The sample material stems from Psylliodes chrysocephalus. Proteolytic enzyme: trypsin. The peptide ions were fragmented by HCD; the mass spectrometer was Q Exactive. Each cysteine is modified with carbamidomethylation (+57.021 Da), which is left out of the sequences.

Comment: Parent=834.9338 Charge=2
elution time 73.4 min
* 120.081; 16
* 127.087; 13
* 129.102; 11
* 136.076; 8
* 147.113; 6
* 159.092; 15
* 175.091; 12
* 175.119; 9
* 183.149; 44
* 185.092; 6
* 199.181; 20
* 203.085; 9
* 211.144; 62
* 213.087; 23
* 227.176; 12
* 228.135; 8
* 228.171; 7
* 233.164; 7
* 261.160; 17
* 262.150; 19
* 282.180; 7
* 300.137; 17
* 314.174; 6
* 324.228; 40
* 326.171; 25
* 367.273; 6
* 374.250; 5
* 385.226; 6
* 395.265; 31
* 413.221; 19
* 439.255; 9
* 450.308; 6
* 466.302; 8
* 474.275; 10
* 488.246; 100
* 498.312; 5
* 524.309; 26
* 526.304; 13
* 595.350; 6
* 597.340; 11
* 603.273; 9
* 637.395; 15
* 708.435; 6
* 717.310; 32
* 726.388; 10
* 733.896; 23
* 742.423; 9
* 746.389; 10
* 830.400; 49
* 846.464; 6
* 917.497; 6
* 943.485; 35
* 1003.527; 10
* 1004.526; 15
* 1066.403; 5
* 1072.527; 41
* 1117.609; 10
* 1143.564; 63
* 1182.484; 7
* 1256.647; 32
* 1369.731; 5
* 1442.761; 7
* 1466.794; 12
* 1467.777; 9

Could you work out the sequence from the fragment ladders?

Converting the precursor at m/z 834.9338 (2+) to neutral mass gives 1667.853 Da.

y ions, from the C-terminus, starting at water plus a proton (19.018):
y1 175.119: +156.101 = R
y2 262.150: +87.031 = S
y4 488.246: +226.096 = possibly E + P (order not shown)
y5 603.273: +115.027 = D
y6 717.310: +114.037 = N
y7 830.400: +113.090 = L/I
y8 943.485: +113.085 = L/I
y9 1072.527: +129.042 = E
y10 1143.564: +71.037 = A
y11 1256.647: +113.083 = L/I
y12 1369.731: +113.084 = L/I
y13 1466.794: +97.063 = P
Subtracting the last y ion from MH+: 202.07 = possibly A + M, or D + S (order not shown)

Beginning at a proton (1.007), read the b ions from the N-terminus:
b2 203.085: +202.078 = possibly A + M, or D + S, or T + T (order not shown)
b3 300.137: +97.052 = P
b4 413.221: +113.084 = L/I
b5 526.304: +113.083 = L/I
b6 597.340: +71.036 = A
b7 726.388: +129.048 = E

These steps get as far as [202.078]PLLAELLND[226.096]SR, leaving the gaps open. Read L as L or I.

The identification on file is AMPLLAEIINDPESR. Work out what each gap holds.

AM accounts for the 202.078 gap (calc. 202.078).
PE accounts for the 226.096 gap (calc. 226.095).
The peptide's calculated mass is 1667.855 Da.

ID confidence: very high, 99%
Annotated peaks: {"y1": 175.12, "y2": 262.15, "y4": 488.25, "y5": 603.27, "y6": 717.31, "y7": 830.40, "y8": 943.49, "y9": 1072.53, "y10": 1143.56, "y11": 1256.65, "y12": 1369.73, "y13": 1466.79, "y13^2": 733.90, "b2": 203.09, "b3": 300.14, "b4": 413.22, "b5": 526.30, "b6": 597.34, "b7": 726.39, "a2": 175.09, "a4": 385.23, "a5": 498.31, "int(PL-CO)": 183.15, "int(DP-CO)": 185.09, "int(PL)": 211.14, "int(DP)": 213.09, "int(IN)": 228.14, "int(LAE)": 314.17, "int(PLLA)": 395.27, "int(PLLAE)": 524.31, "int(PLLAEI)": 637.40}
Probably co-isolated: ILPDILSAVGNTPMVK/2 at m/z 834.47, with y1 147.11, b2 227.18, b3 324.23, b4 439.26, y4 474.28, y7 746.39, y10 1003.53